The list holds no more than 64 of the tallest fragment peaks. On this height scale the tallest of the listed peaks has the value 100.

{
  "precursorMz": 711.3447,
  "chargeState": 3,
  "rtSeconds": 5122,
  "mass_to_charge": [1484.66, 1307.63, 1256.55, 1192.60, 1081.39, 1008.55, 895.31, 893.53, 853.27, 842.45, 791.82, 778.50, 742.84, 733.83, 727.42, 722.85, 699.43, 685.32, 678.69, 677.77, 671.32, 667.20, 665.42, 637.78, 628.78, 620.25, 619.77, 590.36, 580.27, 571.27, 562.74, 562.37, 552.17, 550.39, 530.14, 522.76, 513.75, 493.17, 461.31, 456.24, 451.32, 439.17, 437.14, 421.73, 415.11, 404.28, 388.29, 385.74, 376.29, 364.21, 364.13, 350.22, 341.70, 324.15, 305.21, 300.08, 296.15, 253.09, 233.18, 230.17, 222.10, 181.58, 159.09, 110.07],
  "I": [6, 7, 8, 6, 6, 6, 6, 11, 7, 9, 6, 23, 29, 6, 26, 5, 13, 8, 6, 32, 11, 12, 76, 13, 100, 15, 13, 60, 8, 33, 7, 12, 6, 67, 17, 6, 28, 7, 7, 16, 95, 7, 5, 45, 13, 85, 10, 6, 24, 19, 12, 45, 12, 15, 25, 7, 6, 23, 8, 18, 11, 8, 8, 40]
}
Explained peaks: y1 +K[+304.2071] at 451.32; y2 +V at 550.39; y3 +D at 665.42; y4 +I at 778.50; y5 +D at 893.53; y6 +D at 1008.55; b1 +[+304.2071]-V at 404.28; b2 +W at 590.36; b3 +H at 727.42; b3++ at 364.21; b4 +D at 842.45; b4++ at 421.73; b6++ +S[+79.9663]D at 562.74; b7++ +D at 620.25; b8++ +D at 677.77; b10++ +ID at 791.82; y8-H3PO4 at 1192.60; y9-H3PO4 at 1307.63; y10-H3PO4++ at 722.85; b5-H3PO4++ at 456.24; b6-H3PO4++ at 513.75; b7-H3PO4++ at 571.27; b8-H3PO4 at 1256.55; b8-H3PO4++ at 628.78; b9-H3PO4++ at 685.32; b10-H3PO4 at 1484.66; b10-H3PO4++ at 742.84; a1 at 376.29; a2 at 562.37; a3 at 699.43; precursor-H3PO4+++ at 678.69; internal HD at 253.09; internal WH-CO at 296.15; internal WH at 324.15; internal WHD at 439.17; imm(H) at 110.07; imm(W) at 159.09; intact tag at 305.21
Possible sequences:
  [+304.2071]-VWHDS[+79.9663]DDDIDVK[+304.2071], probability 0.99
Modifications: a TMTpro tag on the N-terminus, phosphorylation on S5 and a TMTpro tag on K12; Formula: C78[13C]14H141N18[15N]4O33P; Calculated mass: 2131.0120 Da; Precursor mass error: +0.1 ppm; Explained intensity: 78%; Bond coverage: 10 of 11; Organism: Plasmodium falciparum; Neutral mass: 2131.012 Da; Residues whose order the peaks leave open: S5-D6

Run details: The material is from Plasmodium falciparum 3D7. The sample: strain: 3D7; material: schizonts; treatment: compound 2 for 2 h then washout for 15 min; extract: phosphopeptides (SMOAC TiO2 and Fe-NTA), high pH reversed-phase fraction; tmt mix: PKG-GFP control, pkg T695A and pkg T695E lines (rapamycin treated), 3 biological x 2 technical replicates; fraction: 4. The protease used was trypsin. Recorded with HCD fragmentation (instrument: Orbitrap Eclipse).